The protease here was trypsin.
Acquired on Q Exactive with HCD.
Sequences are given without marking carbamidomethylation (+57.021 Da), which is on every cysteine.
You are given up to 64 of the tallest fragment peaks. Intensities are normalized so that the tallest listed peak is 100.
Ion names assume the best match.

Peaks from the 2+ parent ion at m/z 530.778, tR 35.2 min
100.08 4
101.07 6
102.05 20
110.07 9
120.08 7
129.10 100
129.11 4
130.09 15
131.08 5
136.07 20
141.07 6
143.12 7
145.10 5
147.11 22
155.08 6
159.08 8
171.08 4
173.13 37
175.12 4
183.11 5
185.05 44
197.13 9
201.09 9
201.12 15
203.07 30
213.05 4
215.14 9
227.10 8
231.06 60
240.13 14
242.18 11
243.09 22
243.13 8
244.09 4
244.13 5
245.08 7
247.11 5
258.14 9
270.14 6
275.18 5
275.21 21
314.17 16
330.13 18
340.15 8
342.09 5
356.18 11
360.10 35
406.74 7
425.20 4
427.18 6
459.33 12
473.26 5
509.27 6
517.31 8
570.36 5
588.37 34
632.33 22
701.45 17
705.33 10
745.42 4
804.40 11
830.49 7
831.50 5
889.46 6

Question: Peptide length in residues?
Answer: Residue count: 9.

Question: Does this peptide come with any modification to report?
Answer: None.

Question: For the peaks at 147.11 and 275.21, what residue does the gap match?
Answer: The distance between the peaks is 128.10, which fits the residue mass of lysine (K), 128.09.

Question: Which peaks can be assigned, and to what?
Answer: 129.10 = y1-H2O | 231.06 = b2 | 360.10 = b3 | 588.37 = y5 | 203.07 = a2 | 147.11 = y1 | 275.21 = y2 | 102.05 = imm(E) | 701.45 = y6 | 314.17 = int(IEA) | 130.09 = y1-NH3 | 459.33 = y4 | 830.49 = y7 | 406.74 = y7-H2O++ | 570.36 = y5-H2O | 342.09 = b3-H2O | 473.26 = y8++ | 213.05 = b2-H2O

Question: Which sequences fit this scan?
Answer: DDEIEALKK [99%]

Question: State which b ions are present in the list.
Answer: b2 and b3.

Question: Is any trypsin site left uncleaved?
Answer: Yes; the enzyme missed 1, after K8.

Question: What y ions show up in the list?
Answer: y1, y2, y4, y5, y6, y7 and y8.

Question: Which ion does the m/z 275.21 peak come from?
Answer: m/z 275.21 is assigned as y2, that is, the last 2 residues (KK), charge 1+.